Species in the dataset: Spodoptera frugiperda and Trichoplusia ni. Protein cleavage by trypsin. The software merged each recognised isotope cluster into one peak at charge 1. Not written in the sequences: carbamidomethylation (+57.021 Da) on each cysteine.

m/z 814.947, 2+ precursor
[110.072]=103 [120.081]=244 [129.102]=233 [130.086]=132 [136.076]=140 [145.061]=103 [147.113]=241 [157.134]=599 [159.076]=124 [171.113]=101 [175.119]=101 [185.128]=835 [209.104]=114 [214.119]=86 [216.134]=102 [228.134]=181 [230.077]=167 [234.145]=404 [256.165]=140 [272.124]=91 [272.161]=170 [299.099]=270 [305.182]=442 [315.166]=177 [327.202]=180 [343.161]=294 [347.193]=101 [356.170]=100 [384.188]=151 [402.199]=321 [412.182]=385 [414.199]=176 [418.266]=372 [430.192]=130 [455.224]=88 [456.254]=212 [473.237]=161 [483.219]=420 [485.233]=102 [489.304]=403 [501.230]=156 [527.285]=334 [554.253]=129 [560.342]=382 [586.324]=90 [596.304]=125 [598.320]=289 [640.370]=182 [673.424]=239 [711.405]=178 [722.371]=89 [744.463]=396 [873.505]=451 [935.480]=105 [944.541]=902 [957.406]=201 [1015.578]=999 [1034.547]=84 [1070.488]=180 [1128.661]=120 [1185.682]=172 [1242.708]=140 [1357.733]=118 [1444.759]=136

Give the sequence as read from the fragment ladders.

Taking the precursor at m/z 814.947 with its charge of 2+, we get a neutral mass of 1627.879 Da.

Reading from the C-terminal end, the y series starts at water plus a proton (19.018):
y1 147.113: +128.095 = K
y2 234.145: +87.032 = S
y3 305.182: +71.037 = A
y4 418.266: +113.084 = L/I
y5 489.304: +71.038 = A
y6 560.342: +71.038 = A
y7 673.424: +113.082 = L/I
y8 744.463: +71.039 = A
y9 873.505: +129.042 = E
y10 944.541: +71.036 = A
y11 1015.578: +71.037 = A
y12 1128.661: +113.083 = L/I
y13 1185.682: +57.021 = G
y14 1242.708: +57.026 = G
y15 1357.733: +115.025 = perhaps D
y16 1444.759: +87.026 = S
End of the y ladder to MH+: 184.13 = possibly A + L/I (order not shown)

b ladder (N-terminus first), start = proton (1.007):
b2 185.128: +184.121 = possibly A + L/I (order not shown)
b3 272.161: +87.033 = S
b(n) 501.230: +229.069 = possibly D + N (order not shown)

Putting the steps together: <184.121>S<115.025>GGLAAEALAALASK. This is not a full sequence. L = Leu or Ile.

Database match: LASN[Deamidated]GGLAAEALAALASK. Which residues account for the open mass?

The gap of 184.121 is LA, calculated 184.121.
The gap of 115.025 is N[Deamidated], calculated 115.027.
Whole peptide: calculated 1627.878 Da, measured 1627.879.

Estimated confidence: high, 99%
Peak identities:
129.10: y1-H2O
130.09: y1-NH3
147.11: y1
157.13: a2
159.08: int. AS
171.11: int. GL
185.13: b2
216.13: y2-H2O
228.13: int. GGL
230.08: int. N[Deamidated]GG
234.15: y2
256.17: int. LAA
272.12: int. AAE
272.16: b3
305.18: y3
327.20: int. ALAA
343.16: int. N[Deamidated]GGL
418.27: y4
473.24: a6
483.22: b6-H2O
489.30: y5
501.23: b6
560.34: y6
596.30: b7-H2O
673.42: y7
744.46: y8
873.51: y9
944.54: y10
1015.58: y11
1128.66: y12
1185.68: y13
1242.71: y14
1357.73: y15
1444.76: y16